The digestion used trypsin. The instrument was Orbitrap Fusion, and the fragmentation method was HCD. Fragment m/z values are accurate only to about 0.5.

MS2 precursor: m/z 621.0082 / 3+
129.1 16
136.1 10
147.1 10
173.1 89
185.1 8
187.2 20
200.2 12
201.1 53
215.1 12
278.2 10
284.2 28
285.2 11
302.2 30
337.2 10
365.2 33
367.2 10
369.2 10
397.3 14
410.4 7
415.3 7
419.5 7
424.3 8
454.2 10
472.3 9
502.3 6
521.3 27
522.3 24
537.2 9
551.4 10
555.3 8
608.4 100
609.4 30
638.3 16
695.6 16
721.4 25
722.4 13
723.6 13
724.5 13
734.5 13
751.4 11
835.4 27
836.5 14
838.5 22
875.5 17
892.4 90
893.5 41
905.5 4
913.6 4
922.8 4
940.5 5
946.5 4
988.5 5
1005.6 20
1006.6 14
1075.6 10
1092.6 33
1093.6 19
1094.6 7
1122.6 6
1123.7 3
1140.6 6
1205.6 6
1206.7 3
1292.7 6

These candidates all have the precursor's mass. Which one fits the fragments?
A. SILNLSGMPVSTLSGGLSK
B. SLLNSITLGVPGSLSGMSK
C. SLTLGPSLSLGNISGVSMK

Result: C, SLTLGPSLSLGNISGVSMK.

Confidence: confident
Peak annotations: 147.1 -> y1, 278.2 -> y2, 365.2 -> y3, 521.3 -> y5, 608.4 -> y6, 721.4 -> y7, 835.4 -> y8, 892.4 -> y9, 1005.6 -> y10, 1092.6 -> y11, 1205.6 -> y12, 1292.7 -> y13, 695.6 -> y14++, 201.1 -> b2, 302.2 -> b3, 415.3 -> b4, 472.3 -> b5, 1140.6 -> b12, 129.1 -> y1-H2O, 875.5 -> y9-NH3, 988.5 -> y10-NH3, 284.2 -> b3-H2O, 397.3 -> b4-H2O, 454.2 -> b5-H2O, 551.4 -> b6-H2O, 751.4 -> b8-H2O, 838.5 -> b9-H2O, 1122.6 -> b12-H2O, 173.1 -> a2, 609.4 -> y6 iso1, 722.4 -> y7 iso1, 836.5 -> y8 iso1, 893.5 -> y9 iso1, 1006.6 -> y10 iso1, 1093.6 -> y11 iso1, 1206.7 -> y12 iso1